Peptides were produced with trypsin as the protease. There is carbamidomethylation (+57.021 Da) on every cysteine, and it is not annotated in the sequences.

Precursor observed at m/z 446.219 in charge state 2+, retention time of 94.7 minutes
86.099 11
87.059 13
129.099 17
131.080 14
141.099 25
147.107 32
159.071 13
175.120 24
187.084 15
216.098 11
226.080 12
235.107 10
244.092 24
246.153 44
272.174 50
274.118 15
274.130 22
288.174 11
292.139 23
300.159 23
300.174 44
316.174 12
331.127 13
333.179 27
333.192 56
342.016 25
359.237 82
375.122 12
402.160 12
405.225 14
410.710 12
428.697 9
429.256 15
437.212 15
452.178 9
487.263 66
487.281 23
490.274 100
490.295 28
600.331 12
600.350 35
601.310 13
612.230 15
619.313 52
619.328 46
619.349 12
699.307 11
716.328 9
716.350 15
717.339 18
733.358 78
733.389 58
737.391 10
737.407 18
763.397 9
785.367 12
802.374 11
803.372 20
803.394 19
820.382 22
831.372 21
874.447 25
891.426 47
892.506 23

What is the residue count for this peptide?
8 residues long.

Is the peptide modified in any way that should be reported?
No modification to report.

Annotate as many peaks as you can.
m/z 490.274: y4
m/z 359.237: y3
m/z 733.358: y6
m/z 891.426: p
m/z 619.328: y5
m/z 246.153: y2
m/z 175.120: y1
m/z 820.382: y7
m/z 803.372: y7-NH3
m/z 716.350: y6-NH3
m/z 437.212: p-H2O^2+
m/z 131.080: a2
m/z 601.310: y5-H2O
m/z 402.160: b4
m/z 410.710: y7^2+
m/z 699.307: b7-H2O
m/z 86.099: L/I immonium
m/z 802.374: y7-H2O

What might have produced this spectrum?
* ASNEMIAR [very strong, 99%]

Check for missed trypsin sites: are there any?
No site was missed.

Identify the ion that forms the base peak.
At m/z 490.274 the ion is y4, which denotes the last 4 residues (MIAR), charge 1+.

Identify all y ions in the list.
y1, y2, y3, y4, y5, y6 and y7.